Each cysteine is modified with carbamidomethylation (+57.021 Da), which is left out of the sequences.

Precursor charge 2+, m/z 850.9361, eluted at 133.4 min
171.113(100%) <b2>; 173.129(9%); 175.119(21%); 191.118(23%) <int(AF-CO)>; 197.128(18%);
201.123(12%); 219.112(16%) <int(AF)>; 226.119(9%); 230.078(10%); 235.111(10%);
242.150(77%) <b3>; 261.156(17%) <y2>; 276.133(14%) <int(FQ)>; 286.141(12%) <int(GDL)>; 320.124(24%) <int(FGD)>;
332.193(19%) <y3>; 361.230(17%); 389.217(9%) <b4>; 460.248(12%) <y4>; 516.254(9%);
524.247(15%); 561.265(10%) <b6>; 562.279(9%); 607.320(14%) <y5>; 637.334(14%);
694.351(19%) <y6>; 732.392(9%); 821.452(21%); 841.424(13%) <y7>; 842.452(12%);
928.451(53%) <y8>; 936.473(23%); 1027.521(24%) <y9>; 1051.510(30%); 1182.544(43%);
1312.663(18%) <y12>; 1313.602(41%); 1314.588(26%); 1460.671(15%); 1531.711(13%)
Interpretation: IGAFGDLVSFSFQANK
Est. probability: 99%
Modifications: none; Formula: C79H117N19O23; Calculated monoisotopic mass: 1699.8570 Da; Error: +0.4 ppm; Explained intensity: 55%; Backbone bonds with an ion: 12 of 15; Protein's organism: Cupriavidus metallidurans; Residues whose order the peaks leave open: I1-G2, G5-D6, N15-K16

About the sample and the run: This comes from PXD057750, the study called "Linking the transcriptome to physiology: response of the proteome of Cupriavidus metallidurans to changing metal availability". Sample: Cupriavidus metallidurans CH34. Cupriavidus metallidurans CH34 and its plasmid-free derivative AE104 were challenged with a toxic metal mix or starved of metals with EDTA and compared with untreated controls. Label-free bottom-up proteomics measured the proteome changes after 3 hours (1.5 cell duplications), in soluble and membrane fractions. Sample details: medium: Tris-buffered mineral salt medium with sodium gluconate. Digestion protease: trypsin. Instrument: Orbitrap Exploris 480, HCD.